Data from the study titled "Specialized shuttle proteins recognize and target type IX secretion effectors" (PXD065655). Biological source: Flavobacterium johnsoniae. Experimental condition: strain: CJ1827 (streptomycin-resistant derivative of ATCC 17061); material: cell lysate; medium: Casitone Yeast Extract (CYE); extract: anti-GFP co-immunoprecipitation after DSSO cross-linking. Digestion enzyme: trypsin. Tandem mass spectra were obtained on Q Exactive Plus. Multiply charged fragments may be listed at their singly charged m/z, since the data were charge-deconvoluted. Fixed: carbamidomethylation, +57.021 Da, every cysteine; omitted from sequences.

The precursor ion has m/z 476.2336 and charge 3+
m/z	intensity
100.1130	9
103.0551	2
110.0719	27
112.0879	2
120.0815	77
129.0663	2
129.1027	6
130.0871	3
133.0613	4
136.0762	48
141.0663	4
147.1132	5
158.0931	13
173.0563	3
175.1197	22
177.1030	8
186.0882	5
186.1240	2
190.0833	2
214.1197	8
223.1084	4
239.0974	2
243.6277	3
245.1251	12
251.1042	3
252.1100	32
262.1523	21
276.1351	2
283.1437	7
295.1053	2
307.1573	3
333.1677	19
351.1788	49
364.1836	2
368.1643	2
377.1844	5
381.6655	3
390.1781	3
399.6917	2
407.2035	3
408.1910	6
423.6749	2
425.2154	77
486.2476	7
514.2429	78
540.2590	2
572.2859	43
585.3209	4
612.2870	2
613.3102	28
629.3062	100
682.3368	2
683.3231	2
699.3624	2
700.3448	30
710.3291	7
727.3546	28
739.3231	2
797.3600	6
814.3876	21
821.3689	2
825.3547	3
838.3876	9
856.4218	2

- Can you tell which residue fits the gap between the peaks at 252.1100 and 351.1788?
  The residue matching the gap of 99.0688 is valine (V), residue mass 99.0684.

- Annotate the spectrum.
  175.1197 y1 +R | 262.1523 y2 +S | 425.2154 y3 +Y | 572.2859 y4 +F | 629.3062 y5 +G | 700.3448 y6 +A | 814.3876 y7 +N | 252.1100 b2 +HN | 351.1788 b3 +V | 514.2429 b4 +Y | 613.3102 b5 +V | 307.1573 b5²⁺ | 727.3546 b6 +N | 364.1836 b6²⁺ | 158.0931 y1-NH3 | 245.1251 y2-NH3 | 407.2035 y3-H2O | 408.1910 y3-NH3 | 682.3368 y6-H2O | 683.3231 y6-NH3 | 797.3600 y7-NH3 | 333.1677 b3-H2O | 710.3291 b6-NH3 | 838.3876 b8-NH3 | 486.2476 a4 | 585.3209 a5 | 699.3624 a6 | 129.0663 int AG | 186.0882 int NA | 186.1240 int NV-CO | 214.1197 int NV | 223.1084 int YS-CO | 251.1042 int YS | 276.1351 int AGF | 368.1643 int GFY | 377.1844 int NVY | 390.1781 int NAGF | 110.0719 imm. H | 112.0879 imm. R-NH3 | 120.0815 imm. F | 136.0762 imm. Y

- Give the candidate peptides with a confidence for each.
  HNVYVNAGFYSR [very strong, 99%]

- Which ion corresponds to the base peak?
  Peak m/z 629.3062 -> y5: the last 5 residues (GFYSR), charge 1+.

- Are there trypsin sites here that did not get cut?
  None were missed.

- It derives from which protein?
  TonB-dependent Receptor Plug Domain (SAMN05444388_10978, A0A1M5S0F2), residues 644 to 655.

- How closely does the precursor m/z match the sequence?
  The calculated value is m/z 476.2336, and the resulting error is 0.0 ppm.